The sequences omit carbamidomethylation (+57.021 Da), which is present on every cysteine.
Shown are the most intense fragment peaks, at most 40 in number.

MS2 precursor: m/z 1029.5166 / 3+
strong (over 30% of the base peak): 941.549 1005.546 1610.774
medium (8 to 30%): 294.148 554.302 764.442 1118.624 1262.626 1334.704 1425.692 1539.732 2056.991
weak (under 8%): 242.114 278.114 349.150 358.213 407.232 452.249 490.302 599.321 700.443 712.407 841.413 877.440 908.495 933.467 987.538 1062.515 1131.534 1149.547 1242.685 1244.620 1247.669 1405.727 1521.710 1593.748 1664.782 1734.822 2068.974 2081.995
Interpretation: KVLSEDNFESLYNAAASEIPGSPIFIM(+15.99)K (very strong)
Calculated monoisotopic mass: 3085.5318 Da
Explained intensity: 92%
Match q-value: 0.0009
Source protein: Biotin carboxylase (SMACR_09567, A0A8S8ZG96)
Protein's organism: Sordaria macrospora
Observed mass: 3085.528 Da
Marked peaks:
1005.546 → y9+
1610.774 → b14+
941.549 → y9-CH4SO+
1262.626 → b11+
1118.624 → y10+
764.442 → y6+
554.302 → y4+
1539.732 → b13+
1425.692 → b12+
1334.704 → y12+
294.148 → y2+
1244.620 → b11-H2O+
599.321 → internal-PGSPIF
1149.547 → b10+
1593.748 → b14-NH3+
1131.534 → b10-H2O+
1062.515 → b9+
700.443 → y6-CH4SO+
1664.782 → b15-NH3+
841.413 → b15++
1405.727 → y13+
278.114 → internal-YN
908.495 → y8+
452.249 → internal-PGSPI
490.302 → y4-CH4SO+
1734.822 → b16-H2O+
987.538 → y9-H2O+
1247.669 → y11+
1521.710 → b13-H2O+
407.232 → y3+
349.150 → internal-YNA
242.114 → internal-PGS
2081.995 → b19+
358.213 → internal-PIF
933.467 → b8+

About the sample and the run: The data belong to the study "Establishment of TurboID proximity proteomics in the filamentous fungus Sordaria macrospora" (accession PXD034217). Derived from Sordaria macrospora. The sample: material: mycelium; medium: Sordaria Westergaard's medium with 50 nM biotin and 40 mg/L arginine; time: 4 days growth; treatment: biotin boost 10 µM, 30 min; extract: biotin affinity purification (Strep-Tactin). Peptides were generated by digestion with trypsin. Data were collected on Q Exactive HF. Note that fragments of known charge are reported as if singly charged.